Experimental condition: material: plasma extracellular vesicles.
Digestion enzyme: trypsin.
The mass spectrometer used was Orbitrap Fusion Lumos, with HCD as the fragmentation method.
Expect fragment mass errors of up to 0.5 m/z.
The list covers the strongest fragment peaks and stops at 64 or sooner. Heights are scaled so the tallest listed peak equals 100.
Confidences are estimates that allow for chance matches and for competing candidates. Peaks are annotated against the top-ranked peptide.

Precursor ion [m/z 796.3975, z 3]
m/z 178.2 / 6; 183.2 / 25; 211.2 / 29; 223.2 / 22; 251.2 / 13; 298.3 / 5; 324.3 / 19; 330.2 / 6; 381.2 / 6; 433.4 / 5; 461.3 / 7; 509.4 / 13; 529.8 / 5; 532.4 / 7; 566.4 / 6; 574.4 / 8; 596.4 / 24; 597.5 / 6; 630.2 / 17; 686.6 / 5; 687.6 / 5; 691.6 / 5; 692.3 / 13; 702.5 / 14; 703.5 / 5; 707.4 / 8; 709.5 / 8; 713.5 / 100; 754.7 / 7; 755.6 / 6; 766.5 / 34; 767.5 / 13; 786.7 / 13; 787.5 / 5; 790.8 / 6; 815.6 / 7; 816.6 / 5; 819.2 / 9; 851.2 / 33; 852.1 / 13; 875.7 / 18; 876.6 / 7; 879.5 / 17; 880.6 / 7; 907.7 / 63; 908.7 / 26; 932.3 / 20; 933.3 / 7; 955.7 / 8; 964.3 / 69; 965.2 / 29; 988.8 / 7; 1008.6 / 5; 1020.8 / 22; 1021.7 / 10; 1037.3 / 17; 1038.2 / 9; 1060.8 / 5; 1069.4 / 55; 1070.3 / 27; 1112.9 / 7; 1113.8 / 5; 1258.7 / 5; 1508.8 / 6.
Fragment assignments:
| m/z | ion |
|---|---|
| 381.2 | y_3 |
| 509.4 | y_5 |
| 596.4 | y_6 |
| 709.5 | y_7 |
| 766.5 | y_8 |
| 879.5 | y_9 |
| 1008.6 | y_10 |
| 786.7 | y_15²⁺ |
| 851.2 | y_16²⁺ |
| 907.7 | y_17²⁺ |
| 964.3 | y_18²⁺ |
| 1020.8 | y_19²⁺ |
| 1069.4 | y_20²⁺ |
| 251.2 | b_2 |
| 461.3 | b_4 |
| 574.4 | b_5 |
| 687.6 | b_6 |
| 1508.8 | b_13 |
| 691.6 | y_7-H2O |
| 692.3 | y_7-NH3 |
| 330.2 | b_3-H2O |
| 223.2 | a_2 |
| 433.4 | a_4 |
| 790.8 | precursor-H2O³⁺ |
| 767.5 | y_8 iso1 |
| 880.6 | y_9 iso1 |
Sequence: YSPLLLENELNAELGLSGASM[+15.9949]K and a sodium ion in place of a proton (+21.982 Da), position not fixed by the fragments (prob. 90%)